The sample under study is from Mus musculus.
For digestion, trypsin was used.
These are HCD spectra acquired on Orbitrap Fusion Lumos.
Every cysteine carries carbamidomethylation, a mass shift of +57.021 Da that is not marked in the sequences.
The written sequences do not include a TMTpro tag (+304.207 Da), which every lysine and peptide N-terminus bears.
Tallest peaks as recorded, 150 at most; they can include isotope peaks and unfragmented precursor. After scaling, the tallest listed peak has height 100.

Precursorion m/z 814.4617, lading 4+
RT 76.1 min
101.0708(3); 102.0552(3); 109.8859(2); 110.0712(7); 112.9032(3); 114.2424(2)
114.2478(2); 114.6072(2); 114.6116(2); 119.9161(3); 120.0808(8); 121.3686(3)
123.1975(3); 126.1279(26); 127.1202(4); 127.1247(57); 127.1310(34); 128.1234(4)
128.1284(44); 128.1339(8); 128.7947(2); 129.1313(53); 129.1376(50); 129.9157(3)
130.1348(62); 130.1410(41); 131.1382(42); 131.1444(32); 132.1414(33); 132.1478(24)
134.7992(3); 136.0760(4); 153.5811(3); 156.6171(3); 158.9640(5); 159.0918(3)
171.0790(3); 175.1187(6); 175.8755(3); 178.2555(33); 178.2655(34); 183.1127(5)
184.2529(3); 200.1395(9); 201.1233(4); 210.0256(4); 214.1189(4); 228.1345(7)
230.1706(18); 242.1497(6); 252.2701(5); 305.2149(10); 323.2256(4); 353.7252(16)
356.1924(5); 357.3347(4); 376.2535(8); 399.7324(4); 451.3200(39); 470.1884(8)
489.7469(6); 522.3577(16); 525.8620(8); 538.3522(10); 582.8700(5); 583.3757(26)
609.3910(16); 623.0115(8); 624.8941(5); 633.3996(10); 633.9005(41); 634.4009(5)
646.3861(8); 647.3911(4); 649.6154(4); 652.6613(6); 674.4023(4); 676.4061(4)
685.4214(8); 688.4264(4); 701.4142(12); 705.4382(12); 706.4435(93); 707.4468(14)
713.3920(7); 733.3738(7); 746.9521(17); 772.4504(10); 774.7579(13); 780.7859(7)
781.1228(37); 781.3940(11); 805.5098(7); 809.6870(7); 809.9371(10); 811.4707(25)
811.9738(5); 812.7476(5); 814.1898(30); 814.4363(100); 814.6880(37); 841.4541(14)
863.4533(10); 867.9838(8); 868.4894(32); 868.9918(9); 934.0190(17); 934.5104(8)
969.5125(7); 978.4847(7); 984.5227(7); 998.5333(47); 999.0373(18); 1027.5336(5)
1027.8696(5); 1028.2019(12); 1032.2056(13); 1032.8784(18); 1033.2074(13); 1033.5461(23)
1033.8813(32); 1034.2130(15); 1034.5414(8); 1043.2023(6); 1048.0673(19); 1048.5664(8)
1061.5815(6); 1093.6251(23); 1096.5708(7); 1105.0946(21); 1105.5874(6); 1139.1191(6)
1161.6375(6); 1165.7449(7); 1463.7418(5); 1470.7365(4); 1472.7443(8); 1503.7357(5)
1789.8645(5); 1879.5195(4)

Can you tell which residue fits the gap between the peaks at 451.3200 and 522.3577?
The step is 71.0377; alanine (A) has residue mass 71.0371 and matches it.

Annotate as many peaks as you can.
451.3200 = y1 +K; 522.3577 = y2 +A; 609.3910 = y3 +S; 706.4435 = y4 +P; 353.7252 = y4 2+; 805.5098 = y5 +V; 525.8620 = b4 2+; 1165.7449 = b5 +D; 583.3757 = b5 2+; 633.9005 = b6 2+ +T; 746.9521 = b8 2+ +PE; 811.4707 = b9 2+ +E; 868.4894 = b10 2+ +N; 934.0190 = b11 2+ +M; 998.5333 = b12 2+ +E; 1048.0673 = b13 2+ +V; 1105.0946 = b14 2+ +N; 1161.6375 = b15 2+ +I; 688.4264 = y4-H2O; 624.8941 = b6-H2O 2+; 1096.5708 = b14-NH3 2+; 183.1127 = internal SL-H2O; 200.1395 = internal NI-CO; 201.1233 = internal SL; 214.1189 = internal VN; 228.1345 = internal NI; 242.1497 = internal IQ; 356.1924 = internal NIQ; 470.1884 = internal PEEN; 101.0708 = Imm-Q; 102.0552 = Imm-E; 305.2149 = cleaved tag; 126.1279 = reporter ion; 127.1202 = reporter ion; 127.1247 = reporter ion; 127.1310 = reporter ion; 128.1234 = reporter ion; 128.1284 = reporter ion; 128.1339 = reporter ion; 129.1313 = reporter ion; 129.1376 = reporter ion; 130.1348 = reporter ion; 130.1410 = reporter ion; 131.1382 = reporter ion; 131.1444 = reporter ion; 132.1414 = reporter ion; 132.1478 = reporter ion; 634.4009 = b6 2+ 13C; 707.4468 = y4 13C; 811.9738 = b9 2+ 13C; 868.9918 = b10 2+ 13C; 999.0373 = b12 2+ 13C; 1048.5664 = b13 2+ 13C; 1105.5874 = b14 2+ 13C

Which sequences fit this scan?
LSLKDTPEENMEVNIQVPSAK
Reliability: 99%
Also possible: none found